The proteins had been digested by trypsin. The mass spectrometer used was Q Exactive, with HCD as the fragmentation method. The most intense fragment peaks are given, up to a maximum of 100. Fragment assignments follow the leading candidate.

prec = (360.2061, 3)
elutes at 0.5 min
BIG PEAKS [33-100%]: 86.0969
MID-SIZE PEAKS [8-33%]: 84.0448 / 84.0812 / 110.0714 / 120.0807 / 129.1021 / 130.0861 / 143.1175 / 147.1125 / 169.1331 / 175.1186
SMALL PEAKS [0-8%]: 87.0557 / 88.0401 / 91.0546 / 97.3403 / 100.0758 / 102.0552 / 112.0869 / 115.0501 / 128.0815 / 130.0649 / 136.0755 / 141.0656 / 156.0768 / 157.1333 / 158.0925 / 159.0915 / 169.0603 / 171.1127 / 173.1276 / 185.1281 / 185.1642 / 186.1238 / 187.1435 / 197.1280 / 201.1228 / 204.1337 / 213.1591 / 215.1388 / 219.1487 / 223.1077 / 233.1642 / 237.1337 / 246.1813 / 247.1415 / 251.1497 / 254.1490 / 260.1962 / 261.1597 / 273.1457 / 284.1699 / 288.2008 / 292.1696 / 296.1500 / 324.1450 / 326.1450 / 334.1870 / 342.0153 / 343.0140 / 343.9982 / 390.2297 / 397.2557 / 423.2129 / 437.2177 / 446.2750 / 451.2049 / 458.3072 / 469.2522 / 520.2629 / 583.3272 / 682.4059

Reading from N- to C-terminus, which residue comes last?
Lysine (K).

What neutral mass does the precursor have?
Mass (neutral) 1077.596 Da, computed as (m/z − 1.00728) × 3.

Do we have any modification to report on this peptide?
No modifications to list.

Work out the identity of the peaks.
147.1125 (y1 +K); 260.1962 (y2 +L); 446.2750 (y3 +W); 583.3272 (y4 +H); 292.1696 (y4^2+); 682.4059 (y5 +V); 390.2297 (y6^2+ +P); 129.1021 (y1-H2O); 130.0861 (y1-NH3); 169.0603 (b2-H2O); 102.0552 (a1); 143.1175 (int(GI-CO)); 169.1331 (int(PV-CO)); 171.1127 (int(GI)); 197.1280 (int(PV)); 237.1337 (int(VH)); 296.1500 (int(HW-CO)); 324.1450 (int(HW)); 334.1870 (int(PVH)); 423.2129 (int(VHW)); 520.2629 (int(PVHW)); 84.0448 (immonium E-H2O); 84.0812 (immonium K-NH3); 86.0969 (immonium L/I); 110.0714 (immonium H); 159.0915 (immonium W)

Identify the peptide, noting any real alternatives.
EGIPVHWLK
Reliability: 99%